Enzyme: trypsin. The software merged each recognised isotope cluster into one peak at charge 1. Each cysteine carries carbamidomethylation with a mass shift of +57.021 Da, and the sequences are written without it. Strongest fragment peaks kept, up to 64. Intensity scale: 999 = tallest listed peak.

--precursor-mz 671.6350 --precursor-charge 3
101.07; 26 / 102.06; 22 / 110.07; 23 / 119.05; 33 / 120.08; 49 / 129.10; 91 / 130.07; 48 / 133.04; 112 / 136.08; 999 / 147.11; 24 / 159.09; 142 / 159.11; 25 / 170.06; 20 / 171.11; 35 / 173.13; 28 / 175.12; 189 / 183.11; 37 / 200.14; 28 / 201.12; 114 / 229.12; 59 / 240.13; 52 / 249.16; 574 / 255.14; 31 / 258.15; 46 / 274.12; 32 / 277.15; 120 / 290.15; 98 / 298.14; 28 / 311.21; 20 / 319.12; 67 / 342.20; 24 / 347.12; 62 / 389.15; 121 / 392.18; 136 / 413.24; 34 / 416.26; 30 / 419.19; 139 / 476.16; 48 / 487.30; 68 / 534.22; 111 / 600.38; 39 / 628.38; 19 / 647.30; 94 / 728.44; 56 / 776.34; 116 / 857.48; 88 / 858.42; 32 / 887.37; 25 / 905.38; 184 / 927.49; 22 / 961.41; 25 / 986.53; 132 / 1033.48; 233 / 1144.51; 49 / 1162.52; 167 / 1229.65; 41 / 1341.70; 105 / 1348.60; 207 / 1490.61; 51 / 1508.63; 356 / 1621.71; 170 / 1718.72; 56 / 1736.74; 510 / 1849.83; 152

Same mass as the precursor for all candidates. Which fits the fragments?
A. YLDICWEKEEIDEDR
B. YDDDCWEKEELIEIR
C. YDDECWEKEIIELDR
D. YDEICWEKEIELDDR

YLDICWEKEEIDEDR, choice A. Matched fragment ions of the b and y series: 16 for A, 2 for B, 3 for C and 4 for D.

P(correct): 0.99
Ions assigned: immonium E (102.06), immonium C(cam) (133.04), immonium Y (136.08), immonium W (159.09), y1 (175.12), int LD-CO (201.12), int LD (229.12), int EK-H2O (240.13), a2 (249.16), int EK (258.15), int IC (274.12), b2 (277.15), y2 (290.15), int CW-CO (319.12), int LDI (342.20), int CW (347.12), int DIC (389.15), b3 (392.18), y3 (419.19), int CWE (476.16), y4 (534.22), y5 (647.30), y6 (776.34), y7-H2O (887.37), y7 (905.38), y8 (1033.48), y9-H2O (1144.51), y9 (1162.52), y10 (1348.60), y11-H2O (1490.61), y11 (1508.63), y12 (1621.71), y13-H2O (1718.72), y13 (1736.74), y14 (1849.83)